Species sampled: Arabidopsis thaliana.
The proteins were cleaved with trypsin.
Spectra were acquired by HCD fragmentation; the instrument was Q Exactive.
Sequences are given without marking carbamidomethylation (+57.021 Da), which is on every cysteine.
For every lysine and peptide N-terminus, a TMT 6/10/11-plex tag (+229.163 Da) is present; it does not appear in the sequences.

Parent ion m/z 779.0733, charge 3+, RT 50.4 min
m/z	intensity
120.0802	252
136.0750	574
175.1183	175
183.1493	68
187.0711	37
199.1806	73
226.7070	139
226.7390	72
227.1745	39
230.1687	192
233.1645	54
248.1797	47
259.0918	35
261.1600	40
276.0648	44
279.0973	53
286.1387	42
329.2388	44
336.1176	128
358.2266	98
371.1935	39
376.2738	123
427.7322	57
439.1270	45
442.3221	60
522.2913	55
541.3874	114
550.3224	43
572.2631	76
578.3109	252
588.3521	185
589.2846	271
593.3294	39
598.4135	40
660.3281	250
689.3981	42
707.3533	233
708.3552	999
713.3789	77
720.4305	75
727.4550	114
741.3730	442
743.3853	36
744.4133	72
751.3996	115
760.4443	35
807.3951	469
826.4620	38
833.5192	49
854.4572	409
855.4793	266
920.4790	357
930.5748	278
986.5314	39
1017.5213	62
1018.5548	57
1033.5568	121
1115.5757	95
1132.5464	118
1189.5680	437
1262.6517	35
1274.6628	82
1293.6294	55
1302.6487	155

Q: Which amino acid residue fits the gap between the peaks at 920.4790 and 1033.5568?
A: The separation is 113.0778, consistent with leucine or isoleucine (L/I) at residue mass 113.0841.

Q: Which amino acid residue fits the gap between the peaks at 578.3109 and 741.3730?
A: The spacing of 163.0621 matches tyrosine (Y), whose residue mass is 163.0633.

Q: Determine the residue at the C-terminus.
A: Arginine [R].

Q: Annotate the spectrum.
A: y1 = 175.1183, y6 = 660.3281, y7 = 807.3951, y8 = 920.4790, y9 = 1033.5568, b3 = 578.3109, b4 = 741.3730, b5 = 854.4572, b6 = 1017.5213, b7 = 1132.5464, b8 = 1189.5680, b9 = 1302.6487, y5-NH3 = 572.2631, y11-H2O++ = 593.3294, a4 = 713.3789, a5 = 826.4620, a9 = 1274.6628, int LI-CO = 199.1806, int LI = 227.1745, int IF-CO = 233.1645, int IF = 261.1600, int YD = 279.0973, int DGL = 286.1387, int YDG = 336.1176, immonium F = 120.0802, immonium Y = 136.0750, intact tag = 230.1687

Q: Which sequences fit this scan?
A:
* YGQYLYDGLIIFAPSTER (0.99)
Likely also present: VIVGEQYCDIPLGLYVIR (3+), giving b2 = 442.3221, b3 = 541.3874, b4 = 598.4135, y6 = 720.4305, b5 = 727.4550, y7 = 833.5192, y8 = 930.5748, b9 = 1293.6294